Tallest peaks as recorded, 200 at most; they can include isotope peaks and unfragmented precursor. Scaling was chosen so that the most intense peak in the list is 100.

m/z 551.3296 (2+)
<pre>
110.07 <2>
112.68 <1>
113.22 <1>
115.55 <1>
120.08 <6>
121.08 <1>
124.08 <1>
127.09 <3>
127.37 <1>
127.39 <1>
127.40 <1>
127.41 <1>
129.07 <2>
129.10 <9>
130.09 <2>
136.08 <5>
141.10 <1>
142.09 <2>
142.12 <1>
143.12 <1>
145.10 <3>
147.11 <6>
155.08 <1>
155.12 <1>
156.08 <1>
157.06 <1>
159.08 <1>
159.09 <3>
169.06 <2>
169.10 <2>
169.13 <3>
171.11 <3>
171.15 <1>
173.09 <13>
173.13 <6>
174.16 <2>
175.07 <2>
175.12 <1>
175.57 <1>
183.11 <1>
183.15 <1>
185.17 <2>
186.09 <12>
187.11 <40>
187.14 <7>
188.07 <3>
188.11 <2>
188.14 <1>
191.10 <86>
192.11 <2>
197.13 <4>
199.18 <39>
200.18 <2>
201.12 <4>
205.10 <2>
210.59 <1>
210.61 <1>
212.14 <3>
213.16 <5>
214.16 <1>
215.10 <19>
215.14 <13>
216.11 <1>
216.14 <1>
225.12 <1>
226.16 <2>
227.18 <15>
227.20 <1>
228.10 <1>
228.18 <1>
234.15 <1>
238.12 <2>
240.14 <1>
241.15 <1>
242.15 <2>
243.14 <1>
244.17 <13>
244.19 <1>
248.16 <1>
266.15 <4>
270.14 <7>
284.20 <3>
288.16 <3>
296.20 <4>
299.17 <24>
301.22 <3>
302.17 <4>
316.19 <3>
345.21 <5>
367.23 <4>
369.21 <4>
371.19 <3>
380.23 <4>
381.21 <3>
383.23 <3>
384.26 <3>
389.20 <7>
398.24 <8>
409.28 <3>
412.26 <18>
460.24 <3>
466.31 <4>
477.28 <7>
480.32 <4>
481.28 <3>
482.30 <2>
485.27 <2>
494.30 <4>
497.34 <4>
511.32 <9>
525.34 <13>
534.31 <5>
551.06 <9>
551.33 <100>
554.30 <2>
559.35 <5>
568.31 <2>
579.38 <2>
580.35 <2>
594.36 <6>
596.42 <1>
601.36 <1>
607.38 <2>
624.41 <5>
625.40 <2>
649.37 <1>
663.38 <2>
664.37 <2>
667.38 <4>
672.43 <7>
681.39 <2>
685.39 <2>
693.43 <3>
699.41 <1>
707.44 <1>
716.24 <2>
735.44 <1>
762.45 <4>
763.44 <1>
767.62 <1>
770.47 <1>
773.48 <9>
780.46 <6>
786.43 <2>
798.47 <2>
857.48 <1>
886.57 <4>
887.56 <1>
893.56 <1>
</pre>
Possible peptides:
#1 LIGQIVSSITA	high
Calculated monoisotopic mass: 1100.6441 Da
Matched intensity: 49%
Bond coverage: 7 of 10
Precursor neutral mass: 1100.645 Da
Cleavage: one end was not made by the enzyme
Identified fragments:
y2-H2O 173.09
y2 191.10
y2 13C 192.11
a2 199.18
a2 13C 200.18
b2 227.18
b2 13C 228.18
internal SSI-H2O 270.14
b3 284.20
internal SSI 288.16
internal IGQ 299.17
internal SIT 302.17
a4 384.26
internal SSIT 389.20
internal GQIV 398.24
b4 412.26
y5-H2O 460.24
a5 497.34
b5 525.34
prec++ 551.33
a6 596.42
b6-NH3 607.38
b6 624.41
b7-H2O 693.43
b8-H2O 780.46
b8 798.47
y9-H2O 857.48

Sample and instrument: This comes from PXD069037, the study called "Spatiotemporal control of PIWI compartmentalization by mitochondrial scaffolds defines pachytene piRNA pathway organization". The sample under study is from Mus musculus. Proteins were digested with trypsin. The experiment used Q Exactive as its mass spectrometer. Peaks come from MaxQuant's processed lists, in which most multiply charged fragments are given as 1+.